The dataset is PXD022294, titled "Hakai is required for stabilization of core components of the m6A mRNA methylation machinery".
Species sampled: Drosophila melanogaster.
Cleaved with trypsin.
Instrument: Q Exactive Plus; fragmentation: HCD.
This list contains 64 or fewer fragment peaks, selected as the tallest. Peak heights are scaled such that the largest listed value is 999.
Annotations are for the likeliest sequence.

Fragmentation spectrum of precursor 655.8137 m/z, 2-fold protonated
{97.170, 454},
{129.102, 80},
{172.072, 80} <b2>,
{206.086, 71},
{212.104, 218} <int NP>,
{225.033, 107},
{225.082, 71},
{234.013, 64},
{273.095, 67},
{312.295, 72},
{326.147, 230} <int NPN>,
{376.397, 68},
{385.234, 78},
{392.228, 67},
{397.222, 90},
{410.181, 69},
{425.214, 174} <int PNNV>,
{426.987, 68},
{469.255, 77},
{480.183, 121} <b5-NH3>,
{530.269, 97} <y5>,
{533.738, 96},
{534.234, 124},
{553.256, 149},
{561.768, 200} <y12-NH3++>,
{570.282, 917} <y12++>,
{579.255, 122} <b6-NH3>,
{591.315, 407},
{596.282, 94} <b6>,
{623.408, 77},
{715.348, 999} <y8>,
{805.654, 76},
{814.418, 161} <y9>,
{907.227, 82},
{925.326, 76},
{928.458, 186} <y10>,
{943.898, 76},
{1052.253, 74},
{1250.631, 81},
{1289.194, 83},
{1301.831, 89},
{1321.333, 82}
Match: GNPNNVGGANSGPR (confidence 90%)
Modified residues: none
Monoisotopic mass: 1309.6123 Da
Explained intensity: 54%
Backbone bonds with an ion: 5 of 13
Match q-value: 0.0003
Source protein: La-related protein Larp4B (Larp4B, Q9I7T7)
Species: Drosophila melanogaster
Order taken from the database: G1-N2, P3-N4, G7-A9, N10-R14